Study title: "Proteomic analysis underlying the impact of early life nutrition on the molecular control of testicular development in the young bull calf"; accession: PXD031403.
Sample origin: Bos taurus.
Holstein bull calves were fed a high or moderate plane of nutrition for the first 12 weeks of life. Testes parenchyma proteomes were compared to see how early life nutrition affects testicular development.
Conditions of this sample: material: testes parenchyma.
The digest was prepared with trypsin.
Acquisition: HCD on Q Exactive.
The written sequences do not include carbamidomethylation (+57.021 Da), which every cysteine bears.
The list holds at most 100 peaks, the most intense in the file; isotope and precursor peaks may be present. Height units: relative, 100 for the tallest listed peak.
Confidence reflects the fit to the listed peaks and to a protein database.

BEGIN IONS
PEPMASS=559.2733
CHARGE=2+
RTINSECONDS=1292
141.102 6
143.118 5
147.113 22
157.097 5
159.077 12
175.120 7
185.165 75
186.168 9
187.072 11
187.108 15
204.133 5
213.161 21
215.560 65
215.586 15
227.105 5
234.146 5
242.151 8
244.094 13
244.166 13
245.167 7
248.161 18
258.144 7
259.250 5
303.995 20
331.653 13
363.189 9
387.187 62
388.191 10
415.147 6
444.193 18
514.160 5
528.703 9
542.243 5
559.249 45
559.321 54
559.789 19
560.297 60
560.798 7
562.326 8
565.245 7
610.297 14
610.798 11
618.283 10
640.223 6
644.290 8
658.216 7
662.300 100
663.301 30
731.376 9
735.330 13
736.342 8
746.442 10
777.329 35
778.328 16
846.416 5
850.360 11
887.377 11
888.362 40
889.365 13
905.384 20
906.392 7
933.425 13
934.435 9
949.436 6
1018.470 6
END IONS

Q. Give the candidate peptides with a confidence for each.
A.
  VLQDPSDDTK, 99%

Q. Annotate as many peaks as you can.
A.
mz,ion
147.113,y_1
185.165,a_2
186.168,a_2+i
213.161,b_2
242.151,internal LQ
244.094,internal QD
248.161,y_2
331.653,y_6(2+)
363.189,y_3
415.147,internal DPSD
444.193,y_8-H2O(2+)
565.245,y_5
644.290,y_6-H2O
662.300,y_6
663.301,y_6+i
777.329,y_7
778.328,y_7+i
887.377,y_8-H2O
888.362,y_8-NH3
889.365,y_8-NH3+i
905.384,y_8
906.392,y_8+i
1018.470,y_9

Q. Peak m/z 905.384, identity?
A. Assignment for m/z 905.384: y_8, i.e. the last 8 residues (QDPSDDTK), charge 1+.

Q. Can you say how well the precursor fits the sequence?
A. Theoretical m/z = 559.2722, thus error = +1.9 ppm.